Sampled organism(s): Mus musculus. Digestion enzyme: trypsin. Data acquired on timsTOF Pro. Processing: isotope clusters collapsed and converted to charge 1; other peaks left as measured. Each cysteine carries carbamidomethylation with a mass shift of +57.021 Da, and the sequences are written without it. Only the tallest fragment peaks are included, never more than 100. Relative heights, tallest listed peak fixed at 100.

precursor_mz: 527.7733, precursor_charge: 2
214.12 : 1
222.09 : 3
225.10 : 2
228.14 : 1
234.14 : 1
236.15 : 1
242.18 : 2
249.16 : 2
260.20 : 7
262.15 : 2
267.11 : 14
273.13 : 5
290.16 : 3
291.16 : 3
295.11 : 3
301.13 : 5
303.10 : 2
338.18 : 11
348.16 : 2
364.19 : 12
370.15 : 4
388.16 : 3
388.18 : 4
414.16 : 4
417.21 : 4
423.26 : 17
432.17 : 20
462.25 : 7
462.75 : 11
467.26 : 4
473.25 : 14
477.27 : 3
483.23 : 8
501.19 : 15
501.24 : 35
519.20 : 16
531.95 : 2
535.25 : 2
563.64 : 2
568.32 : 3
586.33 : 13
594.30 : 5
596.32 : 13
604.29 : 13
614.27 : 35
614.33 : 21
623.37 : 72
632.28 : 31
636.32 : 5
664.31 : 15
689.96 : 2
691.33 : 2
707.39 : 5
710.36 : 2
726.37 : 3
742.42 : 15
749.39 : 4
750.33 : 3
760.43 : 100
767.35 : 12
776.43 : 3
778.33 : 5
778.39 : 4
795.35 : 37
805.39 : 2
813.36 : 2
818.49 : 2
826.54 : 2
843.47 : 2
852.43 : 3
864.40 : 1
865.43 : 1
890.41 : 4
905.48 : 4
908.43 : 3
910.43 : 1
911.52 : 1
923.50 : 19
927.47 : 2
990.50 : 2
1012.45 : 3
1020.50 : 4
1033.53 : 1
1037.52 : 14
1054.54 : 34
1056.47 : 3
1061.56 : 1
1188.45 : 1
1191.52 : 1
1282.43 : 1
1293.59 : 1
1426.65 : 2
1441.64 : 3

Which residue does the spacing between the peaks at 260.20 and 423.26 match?
For a gap of 163.06, the match is tyrosine (Y), with residue mass 163.06.

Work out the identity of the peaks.
| m/z | ion |
|---|---|
| 760.43 | y6 |
| 623.37 | y5 |
| 795.35 | b6 |
| 501.24 | int(YHSL) |
| 614.27 | b5-H2O |
| 1054.54 | precursor |
| 632.28 | b5 |
| 432.17 | b3 |
| 923.50 | y7 |
| 423.26 | y3 |
| 519.20 | b4 |
| 501.19 | b4-H2O |
| 742.42 | y6-H2O |
| 267.11 | a2 |
| 604.29 | a5 |
| 364.19 | int(SLY) |
| 767.35 | a6 |
| 338.18 | int(HSL) |
| 462.25 | y7 2+ |
| 260.20 | y2 |
| 273.13 | int(YH-CO) |
| 301.13 | int(YH) |
| 890.41 | b7-H2O |
| 905.48 | y7-H2O |
| 414.16 | b3-H2O |
| 370.15 | int(YHS-H2O) |
| 908.43 | b7 |
| 295.11 | b2 |
| 388.16 | int(YHS) |
| 477.27 | int(SLYL) |
| 225.10 | int(HS) |
| 242.18 | y2-H2O |

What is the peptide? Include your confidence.
MYHSLYLK (0.99)

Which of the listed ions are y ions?
y2, y3, y5, y6 and y7.

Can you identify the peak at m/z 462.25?
At m/z 462.25: y7 2+, corresponding to the last 7 residues (YHSLYLK), charge 2+.